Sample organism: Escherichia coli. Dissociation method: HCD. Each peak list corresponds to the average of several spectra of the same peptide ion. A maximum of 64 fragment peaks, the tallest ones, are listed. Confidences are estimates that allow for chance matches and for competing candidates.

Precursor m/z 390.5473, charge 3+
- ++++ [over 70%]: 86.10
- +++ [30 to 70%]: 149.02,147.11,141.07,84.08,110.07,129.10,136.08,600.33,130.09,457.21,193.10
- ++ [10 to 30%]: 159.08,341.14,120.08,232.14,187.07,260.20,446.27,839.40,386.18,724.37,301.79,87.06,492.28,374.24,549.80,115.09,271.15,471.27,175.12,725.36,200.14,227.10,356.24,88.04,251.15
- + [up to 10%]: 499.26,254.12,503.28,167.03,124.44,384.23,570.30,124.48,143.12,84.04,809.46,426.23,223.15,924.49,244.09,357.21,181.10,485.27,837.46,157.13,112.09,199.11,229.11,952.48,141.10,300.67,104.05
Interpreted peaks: 147.11 = y1 +K | 260.20 = y2 +L | 374.24 = y3 +N | 503.28 = y4 +E | 600.33 = y5 +P | 300.67 = y5^2 | 357.21 = y6^2 +L | 492.28 = y8^2 +NR | 549.80 = y9^2 +D | 187.07 = b2 +AD | 457.21 = b4 +NR | 229.11 = b4^2 | 570.30 = b5 +L | 129.10 = y1-H2O | 130.09 = y1-NH3 | 485.27 = y4-H2O | 159.08 = a2 | 341.14 = int(PEN) | 384.23 = int(NRL) | 386.18 = int(DNR) | 499.26 = int(DNRL) | 84.04 = E-H2O immonium | 84.08 = K-NH3 immonium | 86.10 = L/I immonium | 87.06 = N immonium | 88.04 = D immonium | 112.09 = R-NH3 immonium
Peptide: ADNRLPENLK
ID confidence: 0.99
Mods: none | From protein: Glucokinase (glk, P0A6V8) | Position in protein: 205-214